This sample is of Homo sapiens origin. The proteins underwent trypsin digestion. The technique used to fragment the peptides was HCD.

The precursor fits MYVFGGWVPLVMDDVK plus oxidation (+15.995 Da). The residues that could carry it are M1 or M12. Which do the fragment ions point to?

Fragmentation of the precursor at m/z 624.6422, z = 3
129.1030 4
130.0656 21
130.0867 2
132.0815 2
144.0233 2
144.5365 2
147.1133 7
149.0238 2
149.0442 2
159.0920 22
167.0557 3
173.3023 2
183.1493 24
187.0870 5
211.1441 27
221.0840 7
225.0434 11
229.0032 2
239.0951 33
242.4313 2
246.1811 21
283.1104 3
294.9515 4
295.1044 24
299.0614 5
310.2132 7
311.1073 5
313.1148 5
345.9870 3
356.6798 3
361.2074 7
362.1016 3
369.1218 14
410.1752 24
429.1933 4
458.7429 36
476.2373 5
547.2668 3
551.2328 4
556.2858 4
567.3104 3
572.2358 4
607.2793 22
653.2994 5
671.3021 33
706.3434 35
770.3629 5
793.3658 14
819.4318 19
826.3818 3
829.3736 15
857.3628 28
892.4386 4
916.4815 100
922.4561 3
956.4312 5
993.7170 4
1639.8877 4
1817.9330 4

Fits M1, not M12: y(8)++ at 458.7429, y(6)+ at 706.3434 and y(8)+ at 916.4815. M[Oxidation]YVFGGWVPLVMDDVK, with M1 as the site.

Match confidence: 0.99
Peak annotations: y(1)-H2O+ at 129.1030, y(1)-NH3+ at 130.0867, y(1)+ at 147.1133, imm(W) at 159.0920, int. PL-CO at 183.1493, int. PL at 211.1441, y(2)+ at 246.1811, a(2)+ at 283.1104, int. VPL at 310.2132, b(2)+ at 311.1073, y(3)+ at 361.2074, int. MDD at 362.1016, b(3)+ at 410.1752, y(8)++ at 458.7429, y(4)+ at 476.2373, y(5)+ at 607.2793, y(6)+ at 706.3434, b(7)-CH4SO+ at 793.3658, y(7)+ at 819.4318, a(7)+ at 829.3736, b(7)+ at 857.3628, b(8)-CH4SO+ at 892.4386, y(8)+ at 916.4815, b(8)+ at 956.4312